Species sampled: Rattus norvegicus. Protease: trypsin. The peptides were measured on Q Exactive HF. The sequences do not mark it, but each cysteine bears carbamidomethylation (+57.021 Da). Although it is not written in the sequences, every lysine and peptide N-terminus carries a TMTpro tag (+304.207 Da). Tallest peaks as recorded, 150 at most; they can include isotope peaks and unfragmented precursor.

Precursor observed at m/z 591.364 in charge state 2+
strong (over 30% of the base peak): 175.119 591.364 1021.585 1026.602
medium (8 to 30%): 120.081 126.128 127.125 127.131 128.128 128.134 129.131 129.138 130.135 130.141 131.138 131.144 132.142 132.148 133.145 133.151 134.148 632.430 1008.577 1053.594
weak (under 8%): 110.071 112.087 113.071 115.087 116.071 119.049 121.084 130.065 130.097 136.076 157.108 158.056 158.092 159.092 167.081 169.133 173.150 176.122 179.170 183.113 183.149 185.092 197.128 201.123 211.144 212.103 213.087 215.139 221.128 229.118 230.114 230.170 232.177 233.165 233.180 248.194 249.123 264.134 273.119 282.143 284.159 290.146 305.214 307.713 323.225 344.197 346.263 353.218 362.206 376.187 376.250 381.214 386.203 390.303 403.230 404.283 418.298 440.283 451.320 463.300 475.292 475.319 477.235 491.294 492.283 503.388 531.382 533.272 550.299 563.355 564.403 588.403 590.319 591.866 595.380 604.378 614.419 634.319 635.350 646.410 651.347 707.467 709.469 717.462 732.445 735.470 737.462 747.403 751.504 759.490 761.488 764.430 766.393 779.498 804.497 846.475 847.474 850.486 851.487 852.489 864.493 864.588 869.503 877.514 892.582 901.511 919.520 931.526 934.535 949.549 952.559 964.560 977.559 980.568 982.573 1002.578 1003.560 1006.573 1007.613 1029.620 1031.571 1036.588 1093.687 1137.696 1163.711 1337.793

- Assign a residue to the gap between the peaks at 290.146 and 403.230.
  A residue mass of 113.084, that of leucine or isoleucine (L/I), matches the observed gap of 113.084.

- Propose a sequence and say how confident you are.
  1. LLTFLDR, high, 99%

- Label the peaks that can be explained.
  175.119 y1
290.146 y2
403.230 y3
550.299 y4
651.347 y5
764.430 y6
418.298 b1
531.382 b2
632.430 b3
779.498 b4
892.582 b5
1007.613 b6
157.108 y1-H2O
158.092 y1-NH3
273.119 y2-NH3
386.203 y3-NH3
533.272 y4-NH3
634.319 y5-NH3
747.403 y6-NH3
614.419 b3-H2O
761.488 b4-H2O
390.303 a1
503.388 a2
751.504 a4
864.588 a5
591.364 precursor 2+
344.197 int. LTF-H2O
362.206 int. LTF
376.187 int. FLD
475.292 int. LTFL
477.235 int. TFLD
112.087 imm(R-NH3)
120.081 imm(F)
305.214 tag ion
126.128 tag reporter
127.125 tag reporter
127.131 tag reporter
128.128 tag reporter
128.134 tag reporter
129.131 tag reporter
129.138 tag reporter
130.135 tag reporter
130.141 tag reporter
131.138 tag reporter
131.144 tag reporter
132.142 tag reporter
132.148 tag reporter
133.145 tag reporter
133.151 tag reporter
134.148 tag reporter
121.084 imm(F) 13C
176.122 y1 13C
591.866 precursor 2+ 13C